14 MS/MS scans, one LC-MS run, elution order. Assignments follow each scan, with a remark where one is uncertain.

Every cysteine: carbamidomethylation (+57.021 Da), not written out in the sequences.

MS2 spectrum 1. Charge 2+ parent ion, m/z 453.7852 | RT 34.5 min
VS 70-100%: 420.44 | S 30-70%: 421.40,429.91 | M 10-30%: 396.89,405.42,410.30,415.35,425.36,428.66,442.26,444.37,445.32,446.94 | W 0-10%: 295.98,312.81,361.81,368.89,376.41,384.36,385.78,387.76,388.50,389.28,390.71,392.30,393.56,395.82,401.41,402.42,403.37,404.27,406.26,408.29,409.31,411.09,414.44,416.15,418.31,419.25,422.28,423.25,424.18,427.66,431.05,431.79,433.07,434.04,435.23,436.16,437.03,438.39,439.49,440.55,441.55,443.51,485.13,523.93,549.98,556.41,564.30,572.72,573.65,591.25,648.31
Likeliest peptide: no reliable match

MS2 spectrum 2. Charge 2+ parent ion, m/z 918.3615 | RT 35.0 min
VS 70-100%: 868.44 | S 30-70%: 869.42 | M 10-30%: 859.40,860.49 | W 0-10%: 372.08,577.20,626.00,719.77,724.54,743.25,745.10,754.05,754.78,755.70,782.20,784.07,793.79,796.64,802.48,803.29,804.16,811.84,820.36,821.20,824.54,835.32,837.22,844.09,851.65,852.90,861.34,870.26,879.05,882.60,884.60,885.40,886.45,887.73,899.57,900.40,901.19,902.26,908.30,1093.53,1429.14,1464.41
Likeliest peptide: ATTDNS(+79.97)PS(+79.97)SKAEDGPAK - 30%; AT(+79.97)TDNS(+79.97)PSSKAEDGPAK - 15%; ATTDNS(+79.97)PSS(+79.97)KAEDGPAK - 15%; AT(+79.97)TDNSPS(+79.97)SKAEDGPAK - 10%
Localization is not certain.
Annotation (best match): 372.08 y4; 724.54 y13 2+; 884.60 y9-H2O

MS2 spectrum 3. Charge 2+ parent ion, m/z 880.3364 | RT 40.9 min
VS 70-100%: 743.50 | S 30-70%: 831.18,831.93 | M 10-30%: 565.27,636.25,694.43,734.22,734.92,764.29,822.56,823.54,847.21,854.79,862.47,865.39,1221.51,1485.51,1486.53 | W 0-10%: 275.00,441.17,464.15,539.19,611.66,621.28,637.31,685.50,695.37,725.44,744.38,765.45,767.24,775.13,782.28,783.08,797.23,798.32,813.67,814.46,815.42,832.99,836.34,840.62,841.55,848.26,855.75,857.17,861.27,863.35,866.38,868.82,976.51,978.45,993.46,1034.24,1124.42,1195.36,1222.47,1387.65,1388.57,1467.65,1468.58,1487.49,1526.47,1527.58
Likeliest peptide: NCPS(+79.97)PMQTGAATDDSK - 99%
Mass error: -0.4 ppm
Cleavages seen: 8 of 15
Protein: ELAV-like protein 4 (Elavl4, Q61701)
Position in protein: 35-50
Annotation: 275.00 b2; 441.17 b4-H3PO4; 464.15 y4; 539.19 b4; 565.27 y5; 636.25 y6 or b5; 694.43 y14-H3PO4 2+; 734.22 y14-H2O 2+; 743.50 y14 2+; 764.29 y8; 765.45 y8 iso1; 767.24 b6; 797.23 b7-H3PO4; 814.46 y15-H2O 2+; 831.18 precursor-H3PO4 2+; 865.39 y9; 866.38 y9 iso1; 993.46 y10; 1195.36 b11; 1221.51 y12; 1222.47 y12 iso1; 1387.65 y14-H3PO4; 1467.65 y14-H2O; 1485.51 y14; 1486.53 y14 iso1; 1526.47 b14; 1527.58 b14 iso1

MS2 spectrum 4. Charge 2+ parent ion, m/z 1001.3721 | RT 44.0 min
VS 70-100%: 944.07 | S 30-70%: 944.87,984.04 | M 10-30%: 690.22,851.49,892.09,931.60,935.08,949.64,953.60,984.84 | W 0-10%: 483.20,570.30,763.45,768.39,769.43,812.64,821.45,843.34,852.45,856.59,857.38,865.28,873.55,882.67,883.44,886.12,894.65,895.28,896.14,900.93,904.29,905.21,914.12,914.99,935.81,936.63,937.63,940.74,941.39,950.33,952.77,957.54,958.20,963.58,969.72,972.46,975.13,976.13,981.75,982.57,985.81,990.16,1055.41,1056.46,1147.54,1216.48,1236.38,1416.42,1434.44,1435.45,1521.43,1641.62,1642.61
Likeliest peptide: not identified

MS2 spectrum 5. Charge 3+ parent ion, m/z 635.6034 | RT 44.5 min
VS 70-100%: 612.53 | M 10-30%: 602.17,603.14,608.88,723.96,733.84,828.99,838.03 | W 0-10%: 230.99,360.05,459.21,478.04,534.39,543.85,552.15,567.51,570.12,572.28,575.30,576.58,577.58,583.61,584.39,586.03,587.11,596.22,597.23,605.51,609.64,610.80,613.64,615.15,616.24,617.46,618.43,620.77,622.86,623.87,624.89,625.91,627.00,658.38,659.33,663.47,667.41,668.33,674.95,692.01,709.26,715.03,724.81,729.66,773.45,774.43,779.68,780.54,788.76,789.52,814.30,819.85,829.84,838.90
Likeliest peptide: TEEVLSPDGS(+79.97)PSKS(+79.97)PSK - 40%; TEEVLS(+79.97)PDGSPSKS(+79.97)PSK - 20%; TEEVLSPDGS(+79.97)PSKSPS(+79.97)K - 10%; TEEVLSPDGSPSKS(+79.97)PS(+79.97)K - 5%
Localization is not certain.
Annotation (best match): 230.99 b2; 360.05 b3; 459.21 b4; 572.28 b5; 602.17 y16 3+; 603.14 precursor-H3PO4 3+; 618.43 y12-H3PO4 2+; 623.87 y11 2+; 667.41 y12 2+; 674.95 y13-H3PO4 2+; 723.96 y13 2+; 773.45 y14 2+; 828.99 y15-H2O 2+; 838.03 y15 2+

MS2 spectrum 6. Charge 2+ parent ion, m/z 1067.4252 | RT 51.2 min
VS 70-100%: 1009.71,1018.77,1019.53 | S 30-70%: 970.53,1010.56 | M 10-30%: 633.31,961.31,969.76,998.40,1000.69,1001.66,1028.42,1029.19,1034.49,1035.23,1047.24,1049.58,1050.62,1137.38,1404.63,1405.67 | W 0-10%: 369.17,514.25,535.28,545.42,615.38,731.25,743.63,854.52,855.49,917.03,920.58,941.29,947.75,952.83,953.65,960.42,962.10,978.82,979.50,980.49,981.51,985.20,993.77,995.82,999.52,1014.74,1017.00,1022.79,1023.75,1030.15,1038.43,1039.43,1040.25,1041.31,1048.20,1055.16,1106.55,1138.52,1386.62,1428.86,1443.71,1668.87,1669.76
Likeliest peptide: no reliable match

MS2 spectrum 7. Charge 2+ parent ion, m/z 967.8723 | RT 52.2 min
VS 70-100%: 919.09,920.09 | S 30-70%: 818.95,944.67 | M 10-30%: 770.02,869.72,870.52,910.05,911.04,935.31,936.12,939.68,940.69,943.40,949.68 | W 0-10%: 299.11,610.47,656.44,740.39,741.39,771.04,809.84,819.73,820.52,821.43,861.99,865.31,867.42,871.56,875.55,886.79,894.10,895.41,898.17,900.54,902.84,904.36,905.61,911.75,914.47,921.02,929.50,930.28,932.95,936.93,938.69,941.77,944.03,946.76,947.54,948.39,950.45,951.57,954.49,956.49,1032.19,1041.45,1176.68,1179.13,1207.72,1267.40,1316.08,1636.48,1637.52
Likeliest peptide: NAIPS(+79.97)DSEADS(+79.97)DTEVPK - 40%; NAIPS(+79.97)DSEADSDT(+79.97)EVPK - 25%; NAIPSDS(+79.97)EADS(+79.97)DTEVPK - 15%; NAIPSDS(+79.97)EADSDT(+79.97)EVPK - 10%
Localization is not certain.
Protein: RNA polymerase-associated protein LEO1 (Leo1, Q5XJE5)
Position in protein: 291-307
Annotation (best match): 299.11 b3; 770.02 y14-H3PO4 2+ or y13 2+; 818.95 y14 2+; 861.99 y16-H3PO4 2+; 867.42 b9-H3PO4; 875.55 y15 2+; 919.09 precursor-H3PO4 2+; 943.40 y9-H3PO4; 947.54 b9-H2O; 1041.45 y9; 1636.48 y14; 1637.52 y14 iso1

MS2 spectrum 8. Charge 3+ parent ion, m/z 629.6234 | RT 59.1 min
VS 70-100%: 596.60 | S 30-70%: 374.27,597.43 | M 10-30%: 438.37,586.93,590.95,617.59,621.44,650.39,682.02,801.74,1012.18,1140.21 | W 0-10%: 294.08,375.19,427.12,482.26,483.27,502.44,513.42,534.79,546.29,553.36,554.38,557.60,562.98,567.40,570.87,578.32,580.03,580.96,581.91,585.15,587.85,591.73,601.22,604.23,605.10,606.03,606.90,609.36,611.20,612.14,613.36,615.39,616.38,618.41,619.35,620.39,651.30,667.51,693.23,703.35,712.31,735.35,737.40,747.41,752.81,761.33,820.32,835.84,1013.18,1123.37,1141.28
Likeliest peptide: (+42.01)-S(+79.97)DSLDNEEKPPAPPLR - 50%; (+42.01)-SDS(+79.97)LDNEEKPPAPPLR - 45%
Localization is not certain.
Protein: Serine/threonine-protein kinase PAK 3 (Pak3, Q61036)
Position in protein: 2-17
Annotation (best match): 374.27 y7 2+; 427.12 b4-H3PO4; 438.37 y8 2+; 482.26 y4; 483.27 y4 iso1; 553.36 y5; 567.40 y10 2+; 596.60 precursor-H3PO4 3+; 612.14 a5; 650.39 y6; 651.30 y6 iso1; 682.02 y12 2+; 747.41 y7; 1012.18 b8; 1013.18 b8 iso1; 1140.21 b9; 1141.28 b9 iso1

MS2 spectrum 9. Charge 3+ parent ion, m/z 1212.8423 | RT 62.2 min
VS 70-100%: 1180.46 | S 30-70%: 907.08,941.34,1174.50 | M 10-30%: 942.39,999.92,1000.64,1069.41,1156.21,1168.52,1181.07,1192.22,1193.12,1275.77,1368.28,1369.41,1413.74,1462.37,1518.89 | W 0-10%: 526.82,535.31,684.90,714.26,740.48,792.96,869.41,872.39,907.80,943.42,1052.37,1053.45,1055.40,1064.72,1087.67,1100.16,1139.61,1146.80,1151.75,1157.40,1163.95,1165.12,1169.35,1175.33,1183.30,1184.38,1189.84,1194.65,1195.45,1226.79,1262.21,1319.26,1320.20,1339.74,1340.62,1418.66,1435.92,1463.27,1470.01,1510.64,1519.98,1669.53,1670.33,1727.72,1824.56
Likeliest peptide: GQNGEDLSTGGAS(+79.97)PSAEGEPMSESLVQPGHDSEATK - 70%; GQNGEDLSTGGASPS(+79.97)AEGEPMSESLVQPGHDSEATK - 20%
Localization is not certain.
Protein: Protein HEXIM1 (Hexim1, Q8R409)
Position in protein: 91-126
Annotation (best match): 684.90 y13 2+; 714.26 b7; 792.96 y15 2+; 907.08 y17 2+; 941.34 y9; 942.39 y9 iso1; 999.92 y19 2+; 1052.37 y10-NH3; 1055.40 y20-H2O 2+; 1064.72 y20 2+; 1069.41 y10; 1100.16 y21 2+; 1168.52 y11; 1180.46 precursor-H3PO4 3+; 1192.22 y23 2+; 1262.21 y25-H3PO4 2+; 1275.77 y24 2+ or b26-H2O 2+; 1319.26 y27-H3PO4 2+; 1339.74 y26 2+; 1368.28 y27 2+; 1418.66 y28 2+; 1462.37 y29 2+; 1518.89 y30 2+; 1824.56 b19

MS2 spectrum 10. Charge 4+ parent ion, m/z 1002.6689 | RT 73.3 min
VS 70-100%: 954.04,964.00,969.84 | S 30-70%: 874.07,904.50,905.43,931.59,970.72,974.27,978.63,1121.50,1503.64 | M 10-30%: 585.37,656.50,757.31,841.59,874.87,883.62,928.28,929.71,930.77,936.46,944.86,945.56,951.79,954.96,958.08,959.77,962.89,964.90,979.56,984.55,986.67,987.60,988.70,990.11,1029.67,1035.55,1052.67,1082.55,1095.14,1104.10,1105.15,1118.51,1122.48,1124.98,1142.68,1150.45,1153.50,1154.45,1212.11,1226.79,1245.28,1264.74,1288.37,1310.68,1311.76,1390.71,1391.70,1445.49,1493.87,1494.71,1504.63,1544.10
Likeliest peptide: IDEPNT(+79.97)PYHNM(+15.99)IGDDEDAYSDSEGNEVM(+15.99)TPDILAK - 40%; RCDVQEDSEGSETDDNKDSTPFEDNEVQDEFLEK with an M+1 precursor - 20%; IDEPNTPYHNM(+15.99)IGDDEDAYS(+79.97)DSEGNEVM(+15.99)TPDILAK - 10%; IDEPNTPYHNM(+15.99)IGDDEDAYSDS(+79.97)EGNEVM(+15.99)TPDILAK - 5%
Annotation (best match): 656.50 y6; 757.31 y7; 904.50 y8; 1095.14 b19-H3PO4 2+; 1245.28 b21 2+; 1288.37 b22 2+; 1310.68 b11-H3PO4; 1311.76 b11-H3PO4 iso1

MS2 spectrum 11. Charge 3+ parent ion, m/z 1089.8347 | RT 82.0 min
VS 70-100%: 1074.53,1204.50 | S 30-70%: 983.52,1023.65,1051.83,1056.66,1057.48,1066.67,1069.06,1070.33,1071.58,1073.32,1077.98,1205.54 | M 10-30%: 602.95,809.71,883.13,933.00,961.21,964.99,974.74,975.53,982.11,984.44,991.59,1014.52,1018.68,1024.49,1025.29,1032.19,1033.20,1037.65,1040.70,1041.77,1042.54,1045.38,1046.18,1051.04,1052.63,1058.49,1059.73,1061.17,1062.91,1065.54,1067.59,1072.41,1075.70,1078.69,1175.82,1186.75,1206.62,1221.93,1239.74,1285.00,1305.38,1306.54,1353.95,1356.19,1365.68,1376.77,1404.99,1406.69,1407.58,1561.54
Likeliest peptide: KLES(+79.97)PPPSTNPFLEDETTPEM(+15.99)EELALEK - 80%; KLESPPPS(+79.97)TNPFLEDETTPEM(+15.99)EELALEK - 5%
Localization is not certain.
Protein: Vacuolar protein sorting-associated protein 53 homolog (Vps53, Q8CCB4)
Position in protein: 374-401
Annotation (best match): 602.95 y10 2+; 809.71 b14 2+; 933.00 b17-H3PO4 2+; 982.11 b17 2+; 983.52 b18-H3PO4 2+; 1023.65 b18-H2O 2+; 1032.19 b19-H3PO4 2+; 1057.48 precursor-H3PO4 3+; 1069.06 y18 2+; 1204.50 y10; 1205.54 y10 iso1; 1365.68 y24 2+; 1404.99 b24 2+; 1406.69 y12; 1407.58 y12 iso1; 1561.54 b27 2+ or y27-H2O 2+

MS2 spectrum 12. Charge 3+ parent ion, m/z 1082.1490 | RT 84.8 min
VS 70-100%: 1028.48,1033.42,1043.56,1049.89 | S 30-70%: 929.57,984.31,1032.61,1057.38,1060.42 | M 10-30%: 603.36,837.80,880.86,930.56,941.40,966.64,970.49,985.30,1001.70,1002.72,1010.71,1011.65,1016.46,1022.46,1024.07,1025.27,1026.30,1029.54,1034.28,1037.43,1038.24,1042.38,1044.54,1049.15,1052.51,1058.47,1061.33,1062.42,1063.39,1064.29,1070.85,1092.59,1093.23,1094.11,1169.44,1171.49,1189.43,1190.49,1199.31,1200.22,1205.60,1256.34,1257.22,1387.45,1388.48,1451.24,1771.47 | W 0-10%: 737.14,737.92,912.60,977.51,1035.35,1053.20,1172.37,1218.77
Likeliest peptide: DTSSNDINGGVEPTPSTVS(+79.97)TPS(+79.97)PSADLLGLR - 45%; DTSSNDINGGVEPTPSTVST(+79.97)PS(+79.97)PSADLLGLR - 25%; DTSSNDINGGVEPTPSTVS(+79.97)TPSPS(+79.97)ADLLGLR - 5%
Localization is not certain.
Annotation (best match): 603.36 y11 2+ or b6-NH3; 837.80 y15 2+; 880.86 y16 2+; 929.57 y17 2+; 941.40 y9; 1010.71 y10-H3PO4; 1011.65 b20-H2O 2+; 1028.48 y19 2+; 1042.38 b11-H2O; 1049.89 precursor-H3PO4 3+; 1060.42 b11; 1061.33 b11 iso1; 1093.23 y20 2+; 1171.49 b12-H2O or y22 2+; 1189.43 b12; 1190.49 b12 iso1; 1205.60 y11; 1387.45 b14; 1388.48 b14 iso1

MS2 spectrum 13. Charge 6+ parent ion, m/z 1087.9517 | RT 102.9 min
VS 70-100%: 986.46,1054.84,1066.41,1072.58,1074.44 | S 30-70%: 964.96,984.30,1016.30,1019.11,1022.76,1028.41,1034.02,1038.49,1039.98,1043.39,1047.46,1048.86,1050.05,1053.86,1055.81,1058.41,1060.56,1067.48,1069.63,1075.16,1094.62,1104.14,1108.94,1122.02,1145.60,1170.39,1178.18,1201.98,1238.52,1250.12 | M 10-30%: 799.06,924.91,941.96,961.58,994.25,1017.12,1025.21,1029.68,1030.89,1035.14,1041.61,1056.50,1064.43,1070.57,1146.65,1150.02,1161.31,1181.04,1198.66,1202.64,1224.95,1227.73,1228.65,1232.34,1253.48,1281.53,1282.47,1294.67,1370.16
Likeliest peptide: no peptide assigned

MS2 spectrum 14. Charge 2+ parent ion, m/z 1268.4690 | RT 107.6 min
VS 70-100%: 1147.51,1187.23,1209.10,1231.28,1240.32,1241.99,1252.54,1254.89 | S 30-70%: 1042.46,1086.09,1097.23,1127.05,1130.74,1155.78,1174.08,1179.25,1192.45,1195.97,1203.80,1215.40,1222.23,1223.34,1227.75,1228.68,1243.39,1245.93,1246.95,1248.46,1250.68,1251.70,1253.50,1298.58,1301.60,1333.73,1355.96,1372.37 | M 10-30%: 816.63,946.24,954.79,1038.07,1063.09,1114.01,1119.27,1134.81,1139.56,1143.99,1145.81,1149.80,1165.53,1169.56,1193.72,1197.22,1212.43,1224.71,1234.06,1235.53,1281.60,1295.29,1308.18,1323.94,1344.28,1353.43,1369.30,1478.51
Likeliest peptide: none found

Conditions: This sample is of Mus musculus origin. Global hippocampal phosphoproteome profiling of the 5XFAD familial Alzheimer's disease mouse model versus wild-type mice across three ages (three, six and nine months) with equal numbers of males and females. These runs belong to the nine-month time point. The sample: material: hippocampus; time: 9 months of age; extract: TiO2-enriched phosphopeptides. For digestion, trypsin was used. The instrument was LTQ Orbitrap Elite, and the fragmentation method was CID. Fragments were measured at unit resolution, so match them within 0.5 m/z.